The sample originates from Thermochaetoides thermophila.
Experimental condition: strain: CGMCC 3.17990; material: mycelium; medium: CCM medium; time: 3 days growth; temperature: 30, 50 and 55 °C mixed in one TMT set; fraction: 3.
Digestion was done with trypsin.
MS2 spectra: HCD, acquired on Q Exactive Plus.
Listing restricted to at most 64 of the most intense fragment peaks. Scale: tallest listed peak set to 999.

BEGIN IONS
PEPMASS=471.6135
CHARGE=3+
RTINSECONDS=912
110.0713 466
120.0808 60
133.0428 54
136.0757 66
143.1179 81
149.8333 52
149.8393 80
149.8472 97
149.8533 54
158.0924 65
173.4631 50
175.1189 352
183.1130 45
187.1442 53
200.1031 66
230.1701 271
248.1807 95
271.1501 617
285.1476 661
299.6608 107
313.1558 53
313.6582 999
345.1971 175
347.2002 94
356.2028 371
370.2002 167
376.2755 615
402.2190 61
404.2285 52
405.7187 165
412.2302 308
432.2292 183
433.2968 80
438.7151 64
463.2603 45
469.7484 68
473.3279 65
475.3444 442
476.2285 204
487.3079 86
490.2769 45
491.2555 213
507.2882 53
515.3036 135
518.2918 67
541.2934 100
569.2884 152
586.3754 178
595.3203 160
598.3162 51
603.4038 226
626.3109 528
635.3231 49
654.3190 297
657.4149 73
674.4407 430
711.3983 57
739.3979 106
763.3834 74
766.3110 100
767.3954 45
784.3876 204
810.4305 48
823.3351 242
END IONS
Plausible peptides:
* [TMT6plex]-DSHGIAQVK[TMT6plex], probability 99%
Theoretical neutral mass: 1411.8189 Da; Share of listed intensity explained: 55%; Cleavages seen: 8 of 8; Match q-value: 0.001; Protein's organism: Chaetomium thermophilum; Observed mass: 1411.819 Da; Stretches of unproven order: none
Identified fragments:
110.07: immonium H
200.10: int AQ
230.17: tag ion
285.15: b3(2+)
313.66: b4(2+)
345.20: b1
370.20: b5(2+)
376.28: y1
405.72: b6(2+)
432.23: b2
469.75: b7(2+)
475.34: y2
541.29: a3
569.29: b3
586.38: y3-NH3
598.32: a4
603.40: y3
626.31: b4
657.41: y4-NH3
674.44: y4
711.40: a5
739.40: b5
810.43: b6